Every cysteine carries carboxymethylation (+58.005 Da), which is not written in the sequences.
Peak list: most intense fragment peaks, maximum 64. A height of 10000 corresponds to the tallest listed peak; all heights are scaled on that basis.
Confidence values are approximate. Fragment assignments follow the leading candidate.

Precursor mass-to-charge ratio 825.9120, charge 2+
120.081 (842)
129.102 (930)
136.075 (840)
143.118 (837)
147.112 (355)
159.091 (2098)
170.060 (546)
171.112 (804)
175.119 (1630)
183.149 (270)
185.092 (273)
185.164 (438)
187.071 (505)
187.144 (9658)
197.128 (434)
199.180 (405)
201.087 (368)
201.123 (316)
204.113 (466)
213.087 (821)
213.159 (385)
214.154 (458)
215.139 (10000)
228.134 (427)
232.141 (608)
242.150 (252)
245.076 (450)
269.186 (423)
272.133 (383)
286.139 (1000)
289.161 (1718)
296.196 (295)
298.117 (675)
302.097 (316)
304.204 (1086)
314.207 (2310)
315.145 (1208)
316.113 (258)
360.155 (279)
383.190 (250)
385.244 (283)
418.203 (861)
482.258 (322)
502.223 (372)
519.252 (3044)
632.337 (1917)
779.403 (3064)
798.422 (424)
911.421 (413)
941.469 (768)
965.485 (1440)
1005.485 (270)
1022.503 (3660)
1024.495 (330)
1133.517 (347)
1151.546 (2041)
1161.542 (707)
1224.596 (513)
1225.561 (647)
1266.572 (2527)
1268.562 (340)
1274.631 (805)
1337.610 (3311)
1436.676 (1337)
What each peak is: 215.139 is b2; 187.144 is a2; 1022.503 is y8; 1337.610 is y11; 779.403 is y6; 519.252 is y4; 1266.572 is y10; 314.207 is b3; 159.091 is Imm-W; 1151.546 is y9; 632.337 is y5; 289.161 is y2; 175.119 is y1; 965.485 is y7; 1436.676 is y12; 286.139 is VAD internal; 418.203 is y3; 120.081 is Imm-F; 143.118 is VA-CO internal; 171.112 is VA internal; 187.071 is AD internal; 245.076 is DE internal; 185.164 is LV-CO internal; 197.128 is b2-H2O; 213.159 is LV internal; 272.133 is y2-NH3; 502.223 is y4-NH3; 482.258 is b5-H2O; 302.097 is DEG internal; 296.196 is b3-H2O; 385.244 is b4; 1005.485 is y8-NH3; 316.113 is ADE internal
Peptide call: TLVADEGWFITENR - very high
Formula: C74H111N19O24
Calculated mass: 1649.8049 Da
Share of listed intensity explained: 78%
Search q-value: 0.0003

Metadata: Organisms in this study: Callithrix jacchus and Mus musculus. Recorded for this sample: health: normal; time: adult; extract: postsynaptic density fraction. Protease: trypsin. Peptides were fragmented with HCD and the spectra were recorded on Q Exactive HF-X.